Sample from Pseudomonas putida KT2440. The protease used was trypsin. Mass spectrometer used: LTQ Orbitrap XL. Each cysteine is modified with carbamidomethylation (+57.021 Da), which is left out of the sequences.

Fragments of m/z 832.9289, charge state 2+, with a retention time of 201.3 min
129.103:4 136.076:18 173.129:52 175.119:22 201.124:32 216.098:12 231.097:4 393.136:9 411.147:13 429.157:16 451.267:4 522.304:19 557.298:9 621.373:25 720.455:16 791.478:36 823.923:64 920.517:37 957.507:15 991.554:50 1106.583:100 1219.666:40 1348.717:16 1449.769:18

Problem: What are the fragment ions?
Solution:
ion	m/z
y1 +R	175.119
y3 +YL	451.267
y4 +A	522.304
y5 +V	621.373
y7 +AV	791.478
y8 +E	920.517
y9 +A	991.554
y10 +D	1106.583
y11 +L	1219.666
y12 +E	1348.717
y13 +T	1449.769
b2 +QS	216.098
b4-17	429.157
precursor-18^2	823.923
TE internal	231.097
immonium Y	136.076

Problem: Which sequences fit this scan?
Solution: QSTELDAEAVVAYLR
Reliability: 99%

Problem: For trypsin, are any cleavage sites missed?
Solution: None present.

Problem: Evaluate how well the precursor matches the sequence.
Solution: Since the calculated m/z is 832.9281, the error works out to +0.9 ppm.

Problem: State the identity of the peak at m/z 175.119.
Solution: m/z 175.119 is identified as y1, representing the last residue (R), charge 1+.